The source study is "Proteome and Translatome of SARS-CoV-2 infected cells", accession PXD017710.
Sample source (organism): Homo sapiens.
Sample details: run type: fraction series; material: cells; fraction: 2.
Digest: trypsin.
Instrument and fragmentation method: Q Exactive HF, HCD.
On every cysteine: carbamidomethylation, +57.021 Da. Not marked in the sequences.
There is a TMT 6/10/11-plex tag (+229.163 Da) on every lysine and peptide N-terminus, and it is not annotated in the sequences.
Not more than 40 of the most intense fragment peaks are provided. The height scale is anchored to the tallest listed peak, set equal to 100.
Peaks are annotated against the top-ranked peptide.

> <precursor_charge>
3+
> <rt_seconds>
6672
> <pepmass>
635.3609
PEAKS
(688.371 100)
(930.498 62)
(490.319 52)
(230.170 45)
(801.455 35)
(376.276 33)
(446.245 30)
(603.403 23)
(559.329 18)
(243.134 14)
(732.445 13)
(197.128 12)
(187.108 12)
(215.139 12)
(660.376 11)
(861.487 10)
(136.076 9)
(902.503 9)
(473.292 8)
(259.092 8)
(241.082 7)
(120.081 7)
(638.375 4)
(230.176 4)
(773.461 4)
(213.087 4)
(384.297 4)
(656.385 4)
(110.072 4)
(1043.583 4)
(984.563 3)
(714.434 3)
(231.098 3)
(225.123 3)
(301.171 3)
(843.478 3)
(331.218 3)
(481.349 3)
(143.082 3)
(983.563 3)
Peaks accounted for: 376.28 is y1, 490.32 is y2, 603.40 is y3, 732.45 is y4, 861.49 is y5, 331.22 is b1, 446.25 is b2, 559.33 is b3, 688.37 is b4, 801.46 is b5, 930.50 is b6, 1043.58 is b7, 473.29 is y2-NH3, 714.43 is y4-H2O, 843.48 is y5-H2O, 660.38 is a4, 773.46 is a5, 902.50 is a6, 215.14 is internal LE-CO, 225.12 is internal LE-H2O, 231.10 is internal EE-CO, 241.08 is internal EE-H2O, 243.13 is internal LE, 259.09 is internal EE, 230.17 is cleaved tag
Hits:
  TDLEIQ(+0.98)IEELNK, 0.99
Modified residues: deamidation on Q6; Calculated monoisotopic mass: 1903.0556 Da; Matched intensity: 87%; Cleavages seen: 11 of 11; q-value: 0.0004; Protein's organism: Homo sapiens; Precursor neutral mass: 1903.061 Da; Order not fixed by the main ion series: none